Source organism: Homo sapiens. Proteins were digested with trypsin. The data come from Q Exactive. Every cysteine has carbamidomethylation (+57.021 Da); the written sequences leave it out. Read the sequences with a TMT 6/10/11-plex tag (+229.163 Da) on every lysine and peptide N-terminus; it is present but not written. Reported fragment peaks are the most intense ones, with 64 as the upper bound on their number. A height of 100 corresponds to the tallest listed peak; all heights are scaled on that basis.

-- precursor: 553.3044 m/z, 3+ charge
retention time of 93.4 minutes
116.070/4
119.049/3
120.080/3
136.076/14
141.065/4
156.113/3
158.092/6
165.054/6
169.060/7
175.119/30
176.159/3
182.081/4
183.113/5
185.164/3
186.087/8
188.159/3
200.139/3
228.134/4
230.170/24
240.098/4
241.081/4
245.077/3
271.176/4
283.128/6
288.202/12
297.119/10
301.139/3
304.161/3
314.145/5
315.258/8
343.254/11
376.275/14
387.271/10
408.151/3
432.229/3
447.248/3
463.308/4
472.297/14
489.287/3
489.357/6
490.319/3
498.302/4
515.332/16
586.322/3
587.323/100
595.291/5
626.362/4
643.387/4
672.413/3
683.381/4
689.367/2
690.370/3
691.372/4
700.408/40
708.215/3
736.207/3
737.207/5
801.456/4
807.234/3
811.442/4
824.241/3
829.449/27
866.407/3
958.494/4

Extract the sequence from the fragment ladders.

The neutral mass is 1656.891 Da for the 3+ precursor at m/z 553.3044.

Stepping through the y ions from the C-terminus, beginning from water plus a proton (19.018):
y1 175.119: +156.101 = R
y2 288.202: +113.083 = L/I
y3 387.271: +99.069 = V
y4 515.332: +128.061 = Q
y5 643.387: +128.055 = Q
The last y ion falls 1014.51 short of MH+, which corresponds to an unread stretch

b ions read from the N-terminal end; the starting point is a proton (1.007):
b1 343.254: +342.247 = L/I with the terminal +229.16
b2 472.297: +129.043 = E
b3 587.323: +115.026 = D
b4 700.408: +113.085 = L/I
b5 829.449: +129.041 = E
b6 958.494: +129.045 = E

From b 958.494, y 643.387 and the neutral mass: 57.02 = G

Peptide match IEDLEEGQQVIR; calc. mass 1656.889 Da. The steps do not tell L from I, so the letters chosen there are not shown by the ladders.

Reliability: near certain, 99%
Peak identities: 158.092 (y1-NH3), 175.119 (y1), 186.087 (int. GQ), 200.139 (int. QV-CO), 228.134 (int. QV), 230.170 (tag ion), 245.077 (int. ED), 271.176 (y2-NH3), 288.202 (y2), 314.145 (int. GQQ), 315.258 (a1), 343.254 (b1), 387.271 (y3), 472.297 (b2), 498.302 (y4-NH3), 515.332 (y4), 587.323 (b3), 626.362 (y5-NH3), 643.387 (y5), 672.413 (a4), 683.381 (y6-NH3), 700.408 (b4), 801.456 (a5), 811.442 (b5-H2O), 829.449 (b5), 958.494 (b6)